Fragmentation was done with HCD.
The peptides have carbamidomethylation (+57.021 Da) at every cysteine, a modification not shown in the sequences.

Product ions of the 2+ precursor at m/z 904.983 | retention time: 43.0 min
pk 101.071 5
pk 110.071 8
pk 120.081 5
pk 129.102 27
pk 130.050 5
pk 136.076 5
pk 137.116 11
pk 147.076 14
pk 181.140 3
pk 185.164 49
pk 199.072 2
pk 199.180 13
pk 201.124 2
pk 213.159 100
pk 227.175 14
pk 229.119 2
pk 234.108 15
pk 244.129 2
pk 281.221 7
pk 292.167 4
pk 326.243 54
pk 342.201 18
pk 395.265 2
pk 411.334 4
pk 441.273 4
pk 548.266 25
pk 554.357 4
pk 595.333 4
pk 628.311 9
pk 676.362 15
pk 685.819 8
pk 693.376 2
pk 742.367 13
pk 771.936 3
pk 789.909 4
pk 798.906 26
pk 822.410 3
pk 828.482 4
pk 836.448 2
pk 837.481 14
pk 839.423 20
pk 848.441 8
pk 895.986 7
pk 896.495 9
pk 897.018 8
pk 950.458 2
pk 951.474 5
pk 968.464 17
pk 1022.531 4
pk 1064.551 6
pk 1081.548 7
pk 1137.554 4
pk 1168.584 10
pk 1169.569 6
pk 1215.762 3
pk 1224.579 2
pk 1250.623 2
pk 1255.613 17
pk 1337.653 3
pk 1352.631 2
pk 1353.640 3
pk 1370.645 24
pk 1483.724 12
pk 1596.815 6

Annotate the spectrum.
147.076,y1
234.108,y2
548.266,y5
676.362,y6
839.423,y7
968.464,y8
1081.548,y9
1168.584,y10
1255.613,y11
628.311,y11 2+
1370.645,y12
685.819,y12 2+
1483.724,y13
742.367,y13 2+
1596.815,y14
798.906,y14 2+
848.441,y15 2+
213.159,b2
326.243,b3
554.357,b5
130.050,y1-NH3
950.458,y8-H2O
1352.631,y12-H2O
789.909,y14-H2O 2+
185.164,a2
895.986,p-H2O 2+
199.180,internal-LL-CO
201.124,internal-SL
227.175,internal-LL
229.119,internal-LD
292.167,internal-YK
342.201,internal-LLD
441.273,internal-VLLD
101.071,imm(Q)
136.076,imm(Y)
896.495,p-H2O 2+ iso1
1353.640,y12-H2O iso1

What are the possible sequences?
IVLLDSSLEYKKGESQ - near certain, 99%